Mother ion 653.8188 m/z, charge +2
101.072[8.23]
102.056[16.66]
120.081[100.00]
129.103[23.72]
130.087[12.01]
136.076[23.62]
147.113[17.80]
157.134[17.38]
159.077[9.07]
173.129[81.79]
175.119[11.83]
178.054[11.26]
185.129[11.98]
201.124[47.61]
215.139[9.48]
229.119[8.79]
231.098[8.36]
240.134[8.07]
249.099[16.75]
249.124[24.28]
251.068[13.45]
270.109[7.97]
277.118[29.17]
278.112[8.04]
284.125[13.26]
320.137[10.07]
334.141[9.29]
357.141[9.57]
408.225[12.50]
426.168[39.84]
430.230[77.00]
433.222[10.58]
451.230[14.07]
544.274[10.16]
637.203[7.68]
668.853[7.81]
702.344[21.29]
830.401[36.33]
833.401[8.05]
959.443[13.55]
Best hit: SLFEGAGTNPGEK (99%)
Calculated mass: 1305.6201 Da | Explained intensity: 66% | Bonds covered: 7 of 12 | Neutral mass: 1305.623 Da
What each peak is:
* 102.056 = E immonium
* 120.081 = F immonium
* 129.103 = y_1-H2O
* 130.087 = y_1-NH3
* 147.113 = y_1
* 159.077 = internal GT
* 173.129 = a_2
* 201.124 = b_2
* 249.124 = internal FE-CO
* 277.118 = internal FE
* 284.125 = internal PGE
* 334.141 = internal FEG
* 430.230 = y_4
* 544.274 = y_5
* 702.344 = y_7
* 830.401 = y_9
* 959.443 = y_10

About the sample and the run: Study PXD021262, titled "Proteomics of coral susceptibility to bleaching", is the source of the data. Proteolysis was carried out with trypsin. These are HCD spectra acquired on Q Exactive.